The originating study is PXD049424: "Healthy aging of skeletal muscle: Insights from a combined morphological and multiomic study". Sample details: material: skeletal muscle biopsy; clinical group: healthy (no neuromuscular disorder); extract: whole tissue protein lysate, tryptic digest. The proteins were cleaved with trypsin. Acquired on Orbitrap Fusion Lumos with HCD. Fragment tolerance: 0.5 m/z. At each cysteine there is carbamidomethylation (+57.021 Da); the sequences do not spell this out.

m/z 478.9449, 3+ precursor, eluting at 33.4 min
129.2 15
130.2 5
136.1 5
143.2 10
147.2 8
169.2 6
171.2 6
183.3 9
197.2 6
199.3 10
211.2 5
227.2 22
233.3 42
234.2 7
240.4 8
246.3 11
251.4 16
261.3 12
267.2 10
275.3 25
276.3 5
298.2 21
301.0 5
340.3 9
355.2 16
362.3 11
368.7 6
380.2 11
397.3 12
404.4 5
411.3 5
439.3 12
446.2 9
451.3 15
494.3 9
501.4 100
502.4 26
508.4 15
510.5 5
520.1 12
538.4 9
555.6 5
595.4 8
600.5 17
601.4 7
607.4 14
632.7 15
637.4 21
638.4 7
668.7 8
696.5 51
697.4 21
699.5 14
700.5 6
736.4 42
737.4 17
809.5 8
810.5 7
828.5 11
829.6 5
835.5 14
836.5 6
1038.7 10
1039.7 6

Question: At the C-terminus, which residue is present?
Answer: Lysine (K).

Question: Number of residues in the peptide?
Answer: The peptide is 13 residues long.

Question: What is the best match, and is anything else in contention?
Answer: VPEAPIEVVPEKK
Reliability: 99%

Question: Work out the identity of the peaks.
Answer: y4 501.4, b7 736.4, y4 M+1 502.4, y2 275.3, a3 298.2, y5 600.5, b7 M+1 737.4, y4(2+) 251.4, y1-H2O 129.2, b8 835.5, y6 699.5, b6 607.4, b4 397.3, y9(2+) 520.1, y7 828.5, y9 1038.7, y12(3+) 446.2, b5 494.3, y12(2+) 668.7, y1 147.2, y5 M+1 601.4, y9 M+1 1039.7, a2 169.2, b8 M+1 836.5, b2 197.2, y6 M+1 700.5, y5(2+) 301.0, y3 404.4, y10(2+) 555.6, y7 M+1 829.6

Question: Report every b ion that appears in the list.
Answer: b2, b4, b5, b6, b7 and b8.

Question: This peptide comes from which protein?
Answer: Isoform 12 of Titin (TTN, Q8WZ42-12), residues 12959 to 12971.

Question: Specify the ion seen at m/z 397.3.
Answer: The peak at m/z 397.3 comes from b4, that is, the first 4 residues (VPEA), charge 1+.